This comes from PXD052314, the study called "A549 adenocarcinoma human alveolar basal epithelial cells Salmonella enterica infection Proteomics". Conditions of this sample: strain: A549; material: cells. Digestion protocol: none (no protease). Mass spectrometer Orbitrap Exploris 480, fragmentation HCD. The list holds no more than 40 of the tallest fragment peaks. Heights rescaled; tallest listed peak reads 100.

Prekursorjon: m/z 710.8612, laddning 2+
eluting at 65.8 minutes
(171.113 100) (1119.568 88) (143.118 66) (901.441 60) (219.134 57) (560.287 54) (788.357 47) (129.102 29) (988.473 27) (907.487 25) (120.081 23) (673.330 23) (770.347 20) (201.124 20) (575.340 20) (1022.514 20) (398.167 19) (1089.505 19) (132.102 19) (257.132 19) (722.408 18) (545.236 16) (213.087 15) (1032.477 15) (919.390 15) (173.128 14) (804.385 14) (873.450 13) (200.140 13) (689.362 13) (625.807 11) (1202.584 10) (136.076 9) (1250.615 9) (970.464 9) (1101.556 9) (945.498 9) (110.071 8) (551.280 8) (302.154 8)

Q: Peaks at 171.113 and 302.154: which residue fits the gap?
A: The separation is 131.041, consistent with methionine (M) at residue mass 131.040.

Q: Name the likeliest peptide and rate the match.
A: AVMPDGQFKDISL
Conf.: 0.99

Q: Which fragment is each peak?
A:
- 171.113: b2
- 1119.568: y10
- 143.118: a2
- 219.134: y2
- 560.287: y10(2+)
- 907.487: y8
- 120.081: immonium F
- 673.330: internal-PDGQFK
- 201.124: y2-18
- 575.340: y5
- 1022.514: y9
- 398.167: internal-PDGQ
- 1089.505: b10
- 132.102: y1
- 722.408: y6
- 545.236: internal-PDGQF
- 213.087: internal-PD
- 625.807: y11(2+)
- 1202.584: b11
- 1250.615: y11
- 1101.556: y10-18
- 551.280: y10-18(2+)
- 302.154: b3

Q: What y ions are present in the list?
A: y1, y2, y5, y6, y8, y9, y10 and y11.

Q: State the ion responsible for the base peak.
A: That's b2 at m/z 171.113, in other words the first 2 residues (AV), charge 1+.

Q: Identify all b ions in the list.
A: b2, b3, b10 and b11.